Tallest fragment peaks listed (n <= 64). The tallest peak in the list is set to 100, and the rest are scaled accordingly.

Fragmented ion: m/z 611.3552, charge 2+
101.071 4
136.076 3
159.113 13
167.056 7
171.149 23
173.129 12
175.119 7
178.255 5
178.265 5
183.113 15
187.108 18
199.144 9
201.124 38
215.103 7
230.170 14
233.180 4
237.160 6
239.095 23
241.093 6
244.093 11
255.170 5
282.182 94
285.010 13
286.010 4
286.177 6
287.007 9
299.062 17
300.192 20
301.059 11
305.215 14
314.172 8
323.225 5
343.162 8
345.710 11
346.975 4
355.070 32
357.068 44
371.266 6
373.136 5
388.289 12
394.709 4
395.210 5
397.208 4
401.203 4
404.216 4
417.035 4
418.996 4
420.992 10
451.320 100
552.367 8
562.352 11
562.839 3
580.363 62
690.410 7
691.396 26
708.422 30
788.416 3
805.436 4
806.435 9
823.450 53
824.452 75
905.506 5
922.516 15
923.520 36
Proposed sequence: LSVVDQEK(+304.21) (prob. 99%)
PTMs: a TMTpro tag on K8
Bonds covered: 6 of 7
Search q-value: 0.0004
Organism: Mus musculus
Labelled peaks:
101.071 4 imm Q
136.076 3 ?
159.113 13 int SV-CO
167.056 7 ?
171.149 23 int VV-CO
173.129 12 a2
175.119 7 ?
178.255 5 ?
178.265 5 ?
183.113 15 b2-H2O
187.108 18 int SV
199.144 9 int VV
201.124 38 b2
215.103 7 int VD
230.170 14 ?
233.180 4 ?
237.160 6 ?
239.095 23 ?
241.093 6 ?
244.093 11 int DQ
255.170 5 ?
282.182 94 b3-H2O
285.010 13 ?
286.010 4 ?
286.177 6 int SVV
287.007 9 ?
299.062 17 ?
300.192 20 b3
301.059 11 ?
305.215 14 tag ion
314.172 8 int VVD
323.225 5 ?
343.162 8 int VDQ
345.710 11 ?
346.975 4 ?
355.070 32 ?
357.068 44 ?
371.266 6 ?
373.136 5 int DQE
388.289 12 ?
394.709 4 ?
395.210 5 ?
397.208 4 ?
401.203 4 int SVVD
404.216 4 ?
417.035 4 ?
418.996 4 ?
420.992 10 ?
451.320 100 y1
552.367 8 ?
562.352 11 y2-H2O
562.839 3 ?
580.363 62 y2
690.410 7 y3-H2O
691.396 26 y3-NH3
708.422 30 y3
788.416 3 ?
805.436 4 y4-H2O
806.435 9 ?
823.450 53 y4
824.452 75 ?
905.506 5 ?
922.516 15 y5
923.520 36 ?

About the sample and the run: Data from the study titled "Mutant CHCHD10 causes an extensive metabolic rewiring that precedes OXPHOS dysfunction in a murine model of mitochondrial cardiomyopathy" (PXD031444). Sample: Mus musculus. Sample conditions: material: heart. Digested with trypsin. Setup: Orbitrap Fusion Lumos, HCD.